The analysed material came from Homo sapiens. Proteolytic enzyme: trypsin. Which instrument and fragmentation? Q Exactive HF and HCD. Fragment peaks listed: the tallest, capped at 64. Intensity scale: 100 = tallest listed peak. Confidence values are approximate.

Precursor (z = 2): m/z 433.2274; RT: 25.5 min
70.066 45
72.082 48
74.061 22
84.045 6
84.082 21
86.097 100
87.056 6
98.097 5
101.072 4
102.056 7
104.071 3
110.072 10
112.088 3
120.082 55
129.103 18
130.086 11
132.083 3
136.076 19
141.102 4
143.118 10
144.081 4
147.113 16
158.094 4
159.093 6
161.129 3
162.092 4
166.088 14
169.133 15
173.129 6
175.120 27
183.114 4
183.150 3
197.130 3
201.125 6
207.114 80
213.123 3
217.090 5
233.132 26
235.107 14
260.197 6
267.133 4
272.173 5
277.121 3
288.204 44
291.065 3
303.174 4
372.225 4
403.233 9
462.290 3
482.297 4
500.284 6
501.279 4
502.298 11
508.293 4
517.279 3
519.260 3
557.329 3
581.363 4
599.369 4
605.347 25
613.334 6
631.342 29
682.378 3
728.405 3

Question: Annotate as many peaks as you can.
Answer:
- y1, 175.120
- y2, 288.204
- y3, 403.233
- y4, 502.298
- y5, 631.342
- b2, 235.107
- y1-NH3, 158.094
- y5-H2O, 613.334
- a2, 207.114
- FE internal, 277.121
- immonium V, 72.082
- immonium E-H2O, 84.045
- immonium L/I, 86.097
- immonium E, 102.056
- immonium R-NH3, 112.088
- immonium F, 120.082

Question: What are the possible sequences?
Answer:
* SFEVN(deam)LR, probability 99%

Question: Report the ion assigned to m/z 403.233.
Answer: At m/z 403.233: y3, corresponding to the last 3 residues (NLR), charge 1+.